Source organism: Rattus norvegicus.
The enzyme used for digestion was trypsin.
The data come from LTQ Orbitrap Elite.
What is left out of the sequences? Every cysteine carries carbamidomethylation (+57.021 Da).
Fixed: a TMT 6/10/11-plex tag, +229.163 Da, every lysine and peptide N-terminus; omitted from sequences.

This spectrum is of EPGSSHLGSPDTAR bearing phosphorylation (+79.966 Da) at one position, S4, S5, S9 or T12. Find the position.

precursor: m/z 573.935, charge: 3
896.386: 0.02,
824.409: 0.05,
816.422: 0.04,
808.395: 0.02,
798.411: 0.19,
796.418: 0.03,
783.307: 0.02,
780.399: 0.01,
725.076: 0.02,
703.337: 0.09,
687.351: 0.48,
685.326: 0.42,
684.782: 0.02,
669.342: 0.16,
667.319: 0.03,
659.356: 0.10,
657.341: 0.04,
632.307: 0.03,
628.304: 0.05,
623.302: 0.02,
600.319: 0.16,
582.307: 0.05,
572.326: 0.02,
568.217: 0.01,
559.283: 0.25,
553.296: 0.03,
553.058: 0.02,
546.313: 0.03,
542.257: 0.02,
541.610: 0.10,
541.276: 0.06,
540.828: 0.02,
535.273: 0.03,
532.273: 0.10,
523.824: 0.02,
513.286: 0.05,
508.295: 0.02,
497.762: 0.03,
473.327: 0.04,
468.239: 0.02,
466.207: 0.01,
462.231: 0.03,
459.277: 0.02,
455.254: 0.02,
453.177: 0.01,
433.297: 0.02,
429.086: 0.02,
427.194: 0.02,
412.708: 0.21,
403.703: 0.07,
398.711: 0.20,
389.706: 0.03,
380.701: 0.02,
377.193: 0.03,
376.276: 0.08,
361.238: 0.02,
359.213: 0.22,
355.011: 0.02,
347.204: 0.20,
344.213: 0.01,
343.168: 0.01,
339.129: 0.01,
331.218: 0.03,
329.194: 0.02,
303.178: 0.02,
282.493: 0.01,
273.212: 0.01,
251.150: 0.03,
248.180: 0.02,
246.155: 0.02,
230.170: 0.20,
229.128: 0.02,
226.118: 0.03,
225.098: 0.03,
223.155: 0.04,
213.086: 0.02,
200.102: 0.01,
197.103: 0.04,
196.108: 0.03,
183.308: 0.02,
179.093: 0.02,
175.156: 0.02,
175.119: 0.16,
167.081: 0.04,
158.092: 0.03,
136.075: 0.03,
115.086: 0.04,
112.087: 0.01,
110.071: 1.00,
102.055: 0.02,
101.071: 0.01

Assigned site S9: EPGSSHLGS(+79.97)PDTAR. Ion evidence (y3 at 347.204, y4 at 462.231 and y5 at 559.283) fits S9, not T12. A fit to b6^2 at 412.708, b5 at 687.351 and b6 at 824.409 is obtained with S9 and not with S5. Looking at b6^2 at 412.708, b4 at 600.319 and b5 at 687.351, the match is with S9, not with S4.

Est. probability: 0.99
Fragment matches: Imm-E (102.055), Imm-H (110.071), Imm-R-17 (112.087), y1-17 (158.092), y1 (175.119), int(SH-28) (197.103), int(PD) (213.086), int(HL-28) (223.155), int(SH) (225.098), y2-17 (229.128), intact tag (230.170), y2 (246.155), int(HL) (251.150), y3-18 (329.194), a1 (331.218), y7-98^2 (343.168), y3 (347.204), b1 (359.213), b6-18^2 (403.703), b6^2 (412.708), y4 (462.231), int(PGSSH) (466.207), y9-98^2 (468.239), b8^2 (497.762), b3 (513.286), b9-98^2 (532.273), parent-98^3 (541.276), parent-98^3 M+1 (541.610), y5-17 (542.257), y5 (559.283), a4 (572.326), b4-18 (582.307), b4 (600.319), y6-98 (628.304), y13-98^2 (632.307), a5 (659.356), b5-18 (669.342), y7-98 (685.326), b5 (687.351), y7 (783.307), a6 (796.418), y8-98 (798.411), b6 (824.409), y8 (896.386)